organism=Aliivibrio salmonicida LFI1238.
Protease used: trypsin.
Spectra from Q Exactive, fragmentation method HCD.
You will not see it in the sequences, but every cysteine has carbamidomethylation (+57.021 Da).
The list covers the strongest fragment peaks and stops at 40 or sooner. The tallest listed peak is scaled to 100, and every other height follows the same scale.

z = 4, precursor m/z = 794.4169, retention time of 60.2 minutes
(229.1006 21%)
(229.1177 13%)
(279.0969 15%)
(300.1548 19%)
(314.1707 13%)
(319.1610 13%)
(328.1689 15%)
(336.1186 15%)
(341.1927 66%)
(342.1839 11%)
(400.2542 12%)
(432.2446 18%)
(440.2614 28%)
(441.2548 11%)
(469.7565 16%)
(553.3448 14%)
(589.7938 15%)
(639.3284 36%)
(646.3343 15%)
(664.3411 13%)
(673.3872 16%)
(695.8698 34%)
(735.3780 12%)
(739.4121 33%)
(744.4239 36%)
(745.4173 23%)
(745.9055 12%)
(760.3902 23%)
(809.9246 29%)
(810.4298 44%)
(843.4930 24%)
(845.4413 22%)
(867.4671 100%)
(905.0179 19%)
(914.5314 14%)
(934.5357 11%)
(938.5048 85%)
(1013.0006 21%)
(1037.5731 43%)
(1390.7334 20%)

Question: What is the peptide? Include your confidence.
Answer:
#1 VPMIGICLGHQAIVEAYDGIVAGAGEIVHGK - high

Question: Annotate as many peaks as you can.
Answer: int(PM) (229.1006), int(VE) (229.1177), int(YD) (279.0969), int(VEA) (300.1548), b3 (328.1689), int(YDG) (336.1186), y3 (341.1927), int(PMI) (342.1839), y4 (440.2614), b4 (441.2548), y10++ (469.7565), y5 (553.3448), b12++ (639.3284), b13++ (695.8698), y7 (739.4121), b15++ (809.9246), b15++ M+1 (810.4298), b16++ (845.4413), y9 (867.4671), y10 (938.5048), b19++ (1013.0006), y11 (1037.5731), b13 (1390.7334)
Another precursor seems to contribute: GEWEGIDVEYCQAVAAAVLGDK (3+), giving y3 (319.1610), y4 (432.2446), y7 (673.3872), y8 (744.4239), y9 (843.4930), y10 (914.5314)